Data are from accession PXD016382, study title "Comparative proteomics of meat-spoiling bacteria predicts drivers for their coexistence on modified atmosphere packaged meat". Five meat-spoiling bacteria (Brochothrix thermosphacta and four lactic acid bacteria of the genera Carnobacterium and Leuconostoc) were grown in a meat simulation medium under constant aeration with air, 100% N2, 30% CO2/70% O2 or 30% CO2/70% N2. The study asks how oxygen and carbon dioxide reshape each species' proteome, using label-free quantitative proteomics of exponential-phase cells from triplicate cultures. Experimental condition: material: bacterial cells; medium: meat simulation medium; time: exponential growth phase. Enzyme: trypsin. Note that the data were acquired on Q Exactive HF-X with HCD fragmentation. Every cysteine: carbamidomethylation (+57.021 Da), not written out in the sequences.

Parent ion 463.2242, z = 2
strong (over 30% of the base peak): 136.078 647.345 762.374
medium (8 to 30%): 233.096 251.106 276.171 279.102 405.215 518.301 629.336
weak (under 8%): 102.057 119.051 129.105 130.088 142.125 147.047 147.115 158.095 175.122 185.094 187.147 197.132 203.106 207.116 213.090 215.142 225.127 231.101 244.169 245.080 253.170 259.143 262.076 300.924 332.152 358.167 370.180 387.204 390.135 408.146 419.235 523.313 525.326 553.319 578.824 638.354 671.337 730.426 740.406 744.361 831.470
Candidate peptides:
  YDELETR, 99%
Mods: none
Formula: C39H60N10O16
Theoretical neutral mass: 924.4189 Da
Mass error: +16.2 ppm
Backbone bonds with an ion: 6 of 6
Source protein: Protein GrpE (grpE, A0A1D2LDY7)
Neutral mass: 924.434 Da
Peaks accounted for: {"y1": 175.122, "y2": 276.171, "y3": 405.215, "y4": 518.301, "y5": 647.345, "y6": 762.374, "b2": 279.102, "b3": 408.146, "y1-NH3": 158.095, "y2-NH3": 259.143, "y3-H2O": 387.204, "y5-H2O": 629.336, "y6-H2O": 744.361, "b3-H2O": 390.135, "a2": 251.106, "int(ET-CO)": 203.106, "int(ET-H2O)": 213.090, "int(ET)": 231.101, "int(DE)": 245.080, "int(DEL)": 358.167, "E immonium": 102.057, "Y immonium": 136.078}